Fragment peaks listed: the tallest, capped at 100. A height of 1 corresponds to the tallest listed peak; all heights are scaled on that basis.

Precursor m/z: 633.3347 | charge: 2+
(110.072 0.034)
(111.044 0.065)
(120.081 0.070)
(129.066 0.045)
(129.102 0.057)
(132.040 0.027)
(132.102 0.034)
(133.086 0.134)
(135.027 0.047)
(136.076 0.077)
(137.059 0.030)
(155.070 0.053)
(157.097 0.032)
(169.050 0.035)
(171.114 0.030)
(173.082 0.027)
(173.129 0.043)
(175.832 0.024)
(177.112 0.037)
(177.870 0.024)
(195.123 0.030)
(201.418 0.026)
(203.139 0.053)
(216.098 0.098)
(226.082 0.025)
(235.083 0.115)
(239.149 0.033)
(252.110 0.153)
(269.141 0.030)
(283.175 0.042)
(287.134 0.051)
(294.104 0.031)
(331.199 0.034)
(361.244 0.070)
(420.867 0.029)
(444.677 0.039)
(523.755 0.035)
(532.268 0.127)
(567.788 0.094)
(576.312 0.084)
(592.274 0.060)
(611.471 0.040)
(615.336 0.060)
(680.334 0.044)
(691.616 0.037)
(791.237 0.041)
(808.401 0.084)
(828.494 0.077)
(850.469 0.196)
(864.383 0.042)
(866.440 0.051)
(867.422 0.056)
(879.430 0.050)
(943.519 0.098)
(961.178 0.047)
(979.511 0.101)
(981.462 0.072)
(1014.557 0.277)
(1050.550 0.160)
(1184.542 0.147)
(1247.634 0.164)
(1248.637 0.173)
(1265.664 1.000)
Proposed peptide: NHADERVLQAL
Confidence in the match: almost certain
Chemical formula: C53H88N18O18; Calculated mass: 1264.6524 Da; Intensity explained: 43%; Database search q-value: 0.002; Protein: Structural maintenance of chromosomes protein 6 (SMC6, Q96SB8); Neutral mass: 1264.655 Da; Order not shown by the fragments: E5-L8
Annotated peaks: 132.102 is y1 +L | 203.139 is y2 +A | 331.199 is y3 +Q | 828.494 is y7 | 943.519 is y8 +D | 1014.557 is y9 +A | 576.312 is y10^2 +H | 252.110 is b2 +NH | 532.268 is b9^2 | 567.788 is b10^2 +A | 235.083 is b2-NH3 | 523.755 is b9-NH3^2 | 1265.664 is precursor | 110.072 is H immonium

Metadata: The sample was prepared from Homo sapiens. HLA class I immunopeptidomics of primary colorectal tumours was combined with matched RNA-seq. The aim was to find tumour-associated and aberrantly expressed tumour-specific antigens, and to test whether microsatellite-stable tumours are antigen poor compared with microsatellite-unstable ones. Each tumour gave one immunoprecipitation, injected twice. Conditions of this sample: material: primary tumor tissue (colon); clinical group: colorectal adenocarcinoma; extract: HLA class I peptides (W6/32 immunoprecipitation). No enzymatic digestion preceded the measurement of these peptides. The instrument was Orbitrap Ascend.